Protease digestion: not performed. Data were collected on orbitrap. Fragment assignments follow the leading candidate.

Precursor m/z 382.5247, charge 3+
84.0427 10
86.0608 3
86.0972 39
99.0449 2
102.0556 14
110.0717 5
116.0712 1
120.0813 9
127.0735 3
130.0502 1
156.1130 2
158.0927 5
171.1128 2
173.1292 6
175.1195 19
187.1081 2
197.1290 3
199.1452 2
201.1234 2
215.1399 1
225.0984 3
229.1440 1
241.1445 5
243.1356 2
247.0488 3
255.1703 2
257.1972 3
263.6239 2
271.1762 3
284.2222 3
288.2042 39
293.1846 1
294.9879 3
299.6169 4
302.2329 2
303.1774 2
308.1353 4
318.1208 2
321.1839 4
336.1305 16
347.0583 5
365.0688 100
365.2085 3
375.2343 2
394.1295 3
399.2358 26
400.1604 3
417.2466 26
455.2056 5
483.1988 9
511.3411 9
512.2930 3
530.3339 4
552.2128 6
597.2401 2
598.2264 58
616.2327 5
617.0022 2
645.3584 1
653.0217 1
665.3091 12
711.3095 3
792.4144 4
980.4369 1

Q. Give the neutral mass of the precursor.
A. 1144.552 Da = 3 × (m/z − 1.00728).

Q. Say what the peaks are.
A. imm. L/I at 86.0972, a1 at 102.0556, imm. H at 110.0717, imm. F at 120.0813, y1-NH3 at 158.0927, y1 at 175.1195, int LE-CO at 215.1399, int SH at 225.0984, int LE at 243.1356, y2-NH3 at 271.1762, y2 at 288.2042, b5-H2O++ at 299.6169, b3-H2O at 336.1305, y3-H2O at 399.2358, int HFD at 400.1604, y3 at 417.2466, b4-H2O at 483.1988, y4 at 530.3339, b5-H2O at 598.2264, b5 at 616.2327, y5 at 645.3584, b6-H2O at 711.3095

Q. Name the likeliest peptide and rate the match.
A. {"ESHFDLELR": 0.99}

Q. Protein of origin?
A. Pre-mRNA-processing-splicing factor 8 (PRPF8, Q6P2Q9), residues 678 to 686.

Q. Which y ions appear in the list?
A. y1, y2, y3, y4 and y5.

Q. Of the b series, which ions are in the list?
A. b5.